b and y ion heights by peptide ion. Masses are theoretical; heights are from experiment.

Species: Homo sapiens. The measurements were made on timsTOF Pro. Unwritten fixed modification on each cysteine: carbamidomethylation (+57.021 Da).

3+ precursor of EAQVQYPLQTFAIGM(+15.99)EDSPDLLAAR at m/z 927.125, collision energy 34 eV
246.156; 68 [y2]
317.193; 70 [y3]
329.146; 75 [b3]
378.224; 63 [y7++]
421.740; 23 [y8++]
428.214; 98 [b4]
430.277; 91 [y4]
479.254; 100 [y9++]
543.361; 51 [y5]
543.775; 75 [y10++]
556.273; 93 [b5]
645.803; 78 [y12++]
658.388; 34 [y6]
702.345; 88 [y13++]
719.336; 28 [b6]
737.864; 56 [y14++]
755.441; 17 [y7]
811.398; 78 [y15++]
816.389; 61 [b7]
842.473; 32 [y8]
861.922; 35 [y16++]
925.951; 58 [y17++]
929.473; 35 [b8]
957.500; 82 [y9]
1031.020; 58 [y19++]
1057.531; 19 [b9]
1086.543; 32 [y10]
1112.551; 44 [y20++]
1176.581; 35 [y21++]
1226.115; 49 [y22++]
1233.578; 48 [y11]
1290.599; 23 [y12]
1305.647; 14 [b11]
1376.684; 14 [b12]
1403.683; 13 [y13]
1474.721; 19 [y14]
1489.769; 64 [b13]

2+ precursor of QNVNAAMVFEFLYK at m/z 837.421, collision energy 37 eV
243.109; 21 [b2]
310.176; 35 [y2]
342.177; 26 [b3]
423.260; 31 [y3]
456.220; 34 [b4]
527.257; 26 [b5]
570.329; 22 [y4]
598.294; 22 [b6]
699.371; 28 [y5]
729.335; 24 [b7]
828.403; 100 [b8]
846.440; 16 [y6]
945.508; 42 [y7]
975.472; 20 [b9]
1076.548; 20 [y8]
1147.586; 44 [y9]
1218.623; 31 [y10]
1332.666; 23 [y11]
1431.734; 4 [y12]

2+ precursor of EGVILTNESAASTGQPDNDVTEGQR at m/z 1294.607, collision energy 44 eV
360.199; 96 [y3]
590.289; 100 [y5]
918.428; 63 [y8]
1130.507; 8 [y10]
1258.566; 82 [y11]
1273.627; 43 [b13]

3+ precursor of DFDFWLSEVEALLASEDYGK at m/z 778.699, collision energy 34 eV
263.103; 18 [b2]
367.198; 46 [y3]
378.130; 82 [b3]
482.225; 38 [y4]
525.198; 60 [b4]
611.267; 65 [y5]
698.299; 74 [y6]
711.277; 36 [b5]
769.336; 100 [y7]
824.361; 63 [b6]
882.420; 28 [y8]
911.393; 16 [b7]
995.504; 74 [y9]
1040.436; 72 [b8]
1066.542; 91 [y10]
1139.504; 38 [b9]
1195.584; 29 [y11]
1294.652; 41 [y12]
1565.752; 36 [b13]